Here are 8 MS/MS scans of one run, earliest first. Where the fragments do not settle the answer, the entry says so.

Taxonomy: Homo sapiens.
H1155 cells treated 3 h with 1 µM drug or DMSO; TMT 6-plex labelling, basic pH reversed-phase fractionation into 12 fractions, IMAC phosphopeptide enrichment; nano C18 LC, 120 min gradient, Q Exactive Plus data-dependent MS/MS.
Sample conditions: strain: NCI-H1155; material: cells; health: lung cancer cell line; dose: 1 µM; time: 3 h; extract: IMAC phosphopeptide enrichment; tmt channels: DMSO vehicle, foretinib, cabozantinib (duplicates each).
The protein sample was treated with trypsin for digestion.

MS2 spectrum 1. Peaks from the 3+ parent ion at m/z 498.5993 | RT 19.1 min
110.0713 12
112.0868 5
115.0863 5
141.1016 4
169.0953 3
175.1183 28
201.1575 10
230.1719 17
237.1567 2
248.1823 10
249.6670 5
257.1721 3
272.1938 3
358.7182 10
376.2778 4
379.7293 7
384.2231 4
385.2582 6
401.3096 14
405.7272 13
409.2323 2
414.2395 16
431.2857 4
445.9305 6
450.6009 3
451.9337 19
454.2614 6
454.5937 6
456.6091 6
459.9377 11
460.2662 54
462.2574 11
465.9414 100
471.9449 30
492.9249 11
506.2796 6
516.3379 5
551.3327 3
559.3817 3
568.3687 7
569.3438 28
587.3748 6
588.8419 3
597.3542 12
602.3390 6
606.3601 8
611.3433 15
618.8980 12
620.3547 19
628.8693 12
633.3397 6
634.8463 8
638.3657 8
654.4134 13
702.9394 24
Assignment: (tmt)-SRERS(ph)PSPLR (firm)
Chemical formula: C56[13C]4H106N20[15N]O21P
Precursor mass error: +3.1 ppm
Bond coverage: 5 of 9
Labelled peaks:
y1 175.1183
y3 385.2582
y5 569.3438
b2^2+ 237.1567
b4^2+ 379.7293
y5-H2O 551.3327
y6-H3PO4 638.3657
y8-H3PO4^2+ 462.2574
b5-H3PO4^2+ 414.2395
b7-H3PO4^2+ 506.2796
precursor-H3PO4^3+ 465.9414
precursor-NH3^3+ 492.9249
Imm-R-NH3 112.0868
cleaved tag 230.1719

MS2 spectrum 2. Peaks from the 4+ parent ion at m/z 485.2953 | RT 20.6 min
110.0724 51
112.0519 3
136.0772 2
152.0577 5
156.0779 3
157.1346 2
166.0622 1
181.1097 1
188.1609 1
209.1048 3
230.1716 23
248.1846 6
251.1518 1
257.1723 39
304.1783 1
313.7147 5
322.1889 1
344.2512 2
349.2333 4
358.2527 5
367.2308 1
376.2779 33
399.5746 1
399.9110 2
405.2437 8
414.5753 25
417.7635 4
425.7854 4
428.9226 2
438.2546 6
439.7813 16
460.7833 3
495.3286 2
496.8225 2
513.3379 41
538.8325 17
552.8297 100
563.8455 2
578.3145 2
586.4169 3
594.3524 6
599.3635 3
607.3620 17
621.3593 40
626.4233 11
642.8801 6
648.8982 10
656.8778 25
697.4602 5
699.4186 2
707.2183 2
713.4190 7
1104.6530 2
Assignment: (tmt)-QK(tmt)YPEHAIHK(tmt) (firm)
Chemical formula: C81[13C]12H147N20[15N]3O21
Precursor mass error: +3.4 ppm
Bond coverage: 7 of 9
Labelled peaks:
y1 376.2779
y2 513.3379
y2^2+ 257.1723
y3 626.4233
y3^2+ 313.7147
y4 697.4602
y4^2+ 349.2333
y5^2+ 417.7635
b2^2+ 358.2527
b3^2+ 439.7813
b5 1104.6530
b5^2+ 552.8297
b6^2+ 621.3593
b6^3+ 414.5753
b7^2+ 656.8778
b7^3+ 438.2546
b8^2+ 713.4190
y2-H2O 495.3286
internal HA-CO 181.1097
internal HA 209.1048
internal IH 251.1518
internal HAI 322.1889
Imm-H 110.0724
Imm-Y 136.0772
cleaved tag 230.1716

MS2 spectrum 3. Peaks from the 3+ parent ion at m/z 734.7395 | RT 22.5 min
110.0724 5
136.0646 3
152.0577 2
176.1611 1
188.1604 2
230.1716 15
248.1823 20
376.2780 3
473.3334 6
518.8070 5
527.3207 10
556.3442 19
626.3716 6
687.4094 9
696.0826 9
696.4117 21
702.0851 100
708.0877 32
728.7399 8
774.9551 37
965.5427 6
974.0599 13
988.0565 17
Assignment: (tmt)-SRT(ph)PSLPTPPTREPK(tmt) (fair) or (tmt)-S(ph)RTPSLPTPPTREPK(tmt) (speculative) or (tmt)-SRTPS(ph)LPTPPTREPK(tmt) (speculative)
The peaks do not settle the modification site.
Labelled peaks (top candidate):
y1 376.2780
y2 473.3334
y7^2+ 527.3207
y9^2+ 626.3716
y12^2+ 774.9551
y7-NH3^2+ 518.8070
b3-H3PO4 556.3442
precursor-H3PO4^3+ 702.0851
precursor-H2O^3+ 728.7399
cleaved tag 230.1716

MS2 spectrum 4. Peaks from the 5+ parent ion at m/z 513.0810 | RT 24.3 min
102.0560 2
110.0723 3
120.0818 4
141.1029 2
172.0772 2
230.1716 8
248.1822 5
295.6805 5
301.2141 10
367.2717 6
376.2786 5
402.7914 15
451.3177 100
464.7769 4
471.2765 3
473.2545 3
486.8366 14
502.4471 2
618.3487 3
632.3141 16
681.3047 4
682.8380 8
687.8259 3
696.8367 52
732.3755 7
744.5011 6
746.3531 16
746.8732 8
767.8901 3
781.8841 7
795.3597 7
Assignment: (tmt)-T(ph)ASFSESRADEVAPAK(tmt)K(tmt) (tentative) or (tmt)-TAS(ph)FSESRADEVAPAK(tmt)K(tmt) (speculative) or (tmt)-TASFS(ph)ESRADEVAPAK(tmt)K(tmt) (speculative) or (tmt)-TASFSES(ph)RADEVAPAK(tmt)K(tmt) (speculative)
The peaks do not settle the modification site.
Labelled peaks (top candidate):
y1 376.2786
y2^2+ 367.2717
y3^2+ 402.7914
y4^2+ 451.3177
y4^3+ 301.2141
y5^2+ 486.8366
b10^2+ 681.3047
b12^2+ 795.3597
b3-H3PO4 471.2765
b4-H3PO4 618.3487
b10-H3PO4^2+ 632.3141
b11-H3PO4^2+ 696.8367
b13-H3PO4^2+ 781.8841
Imm-E 102.0560
Imm-F 120.0818
cleaved tag 230.1716

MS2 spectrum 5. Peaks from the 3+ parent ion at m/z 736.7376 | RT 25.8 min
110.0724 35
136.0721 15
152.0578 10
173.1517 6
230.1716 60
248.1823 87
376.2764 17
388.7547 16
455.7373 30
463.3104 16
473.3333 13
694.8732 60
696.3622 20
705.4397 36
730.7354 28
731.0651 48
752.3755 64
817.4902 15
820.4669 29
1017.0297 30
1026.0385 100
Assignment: (tmt)-DK(tmt)DRNWDDIESK(tmt) (good)
Chemical formula: C87[13C]12H157N22[15N]3O31
Precursor mass error: +5.4 ppm
Bond coverage: 5 of 11
Labelled peaks:
y1 376.2764
y2 463.3104
y4 705.4397
y5 820.4669
y9^2+ 696.3622
b3 817.4902
b7^2+ 694.8732
precursor-H2O^3+ 730.7354
precursor-NH3^3+ 731.0651
cleaved tag 230.1716

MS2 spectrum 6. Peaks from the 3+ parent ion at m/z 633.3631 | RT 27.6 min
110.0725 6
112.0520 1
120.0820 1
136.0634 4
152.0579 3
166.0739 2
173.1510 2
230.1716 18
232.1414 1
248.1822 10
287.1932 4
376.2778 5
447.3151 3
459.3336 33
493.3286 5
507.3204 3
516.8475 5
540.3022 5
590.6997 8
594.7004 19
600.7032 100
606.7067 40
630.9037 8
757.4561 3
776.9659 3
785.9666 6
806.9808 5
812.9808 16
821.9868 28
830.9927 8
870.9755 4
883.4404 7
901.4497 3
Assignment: (tmt)-GPSS(ph)VEDIK(tmt)AK(tmt) (tentative) or (tmt)-GPS(ph)SVEDIK(tmt)AK(tmt) (tentative)
The peaks do not settle the modification site.
Labelled peaks (top candidate):
y1 376.2778
y2 447.3151
y4^2+ 459.3336
y5^2+ 516.8475
y7^2+ 630.9037
b1 287.1932
y10-H3PO4^2+ 757.4561
b4-H3PO4 540.3022
b7-H3PO4 883.4404
precursor-H3PO4^3+ 600.7032
cleaved tag 230.1716

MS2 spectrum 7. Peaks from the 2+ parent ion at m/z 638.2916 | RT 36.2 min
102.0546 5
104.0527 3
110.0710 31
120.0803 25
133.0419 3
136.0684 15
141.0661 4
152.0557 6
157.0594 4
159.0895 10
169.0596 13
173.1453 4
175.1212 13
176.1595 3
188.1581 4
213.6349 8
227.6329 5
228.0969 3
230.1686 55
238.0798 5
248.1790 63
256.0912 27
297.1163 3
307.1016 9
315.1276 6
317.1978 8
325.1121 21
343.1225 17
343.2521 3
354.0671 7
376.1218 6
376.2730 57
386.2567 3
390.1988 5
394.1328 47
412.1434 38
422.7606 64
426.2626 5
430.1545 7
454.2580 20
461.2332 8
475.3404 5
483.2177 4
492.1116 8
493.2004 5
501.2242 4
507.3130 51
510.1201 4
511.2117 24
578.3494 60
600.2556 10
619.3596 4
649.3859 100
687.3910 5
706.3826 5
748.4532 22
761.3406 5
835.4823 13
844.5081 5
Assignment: (ac)-SGS(ph)SSVAAMK(tmt) (tentative) or (ac)-S(ph)GSSSVAAMK(tmt) (tentative)
The peaks do not settle the modification site.
Labelled peaks (top candidate):
y1 376.2730
y2 507.3130
y3 578.3494
y4 649.3859
y5 748.4532
y6 835.4823
b3 354.0671
b2-H2O 169.0596
b3-H3PO4 256.0912
b4-H3PO4 343.1225
b5-H3PO4 430.1545
b5-H2O 510.1201
b7-H3PO4 600.2556
a1 102.0546
Imm-M 104.0527
cleaved tag 230.1686

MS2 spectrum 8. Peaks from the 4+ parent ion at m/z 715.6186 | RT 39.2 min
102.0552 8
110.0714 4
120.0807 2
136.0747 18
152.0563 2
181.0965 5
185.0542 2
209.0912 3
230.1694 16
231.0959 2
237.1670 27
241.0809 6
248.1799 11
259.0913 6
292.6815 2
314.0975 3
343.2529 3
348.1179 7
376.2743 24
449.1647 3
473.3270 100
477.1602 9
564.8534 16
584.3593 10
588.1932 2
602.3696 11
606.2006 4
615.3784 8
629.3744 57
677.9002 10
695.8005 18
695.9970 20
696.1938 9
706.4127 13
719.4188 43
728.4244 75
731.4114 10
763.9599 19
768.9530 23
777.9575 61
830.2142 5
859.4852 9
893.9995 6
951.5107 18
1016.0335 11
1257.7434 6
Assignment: (tmt)-LLK(tmt)EGEEPTVYS(ph)DEEEPK(tmt) (good) or (tmt)-LLK(tmt)EGEEPT(ph)VYSDEEEPK(tmt) (speculative)
The peaks do not settle the modification site.
Chemical formula: C115[13C]12H203N23[15N]3O45P
Precursor mass error: +0.2 ppm
Bond coverage: 11 of 17
Labelled peaks (top candidate):
y1 376.2743
y2 473.3270
y2^2+ 237.1670
y3 602.3696
y4 731.4114
b1 343.2529
b6^2+ 564.8534
b7 1257.7434
b7^2+ 629.3744
b8^2+ 677.9002
b9^2+ 728.4244
b10^2+ 777.9575
b11^2+ 859.4852
y3-H2O 584.3593
y3-H2O^2+ 292.6815
b9-H2O^2+ 719.4188
b10-H2O^2+ 768.9530
b12-H3PO4^2+ 893.9995
b13-H3PO4^2+ 951.5107
b14-H3PO4^2+ 1016.0335
internal EE-CO 231.0959
internal EE-H2O 241.0809
internal EE 259.0913
Imm-E 102.0552
Imm-Y 136.0747
cleaved tag 230.1694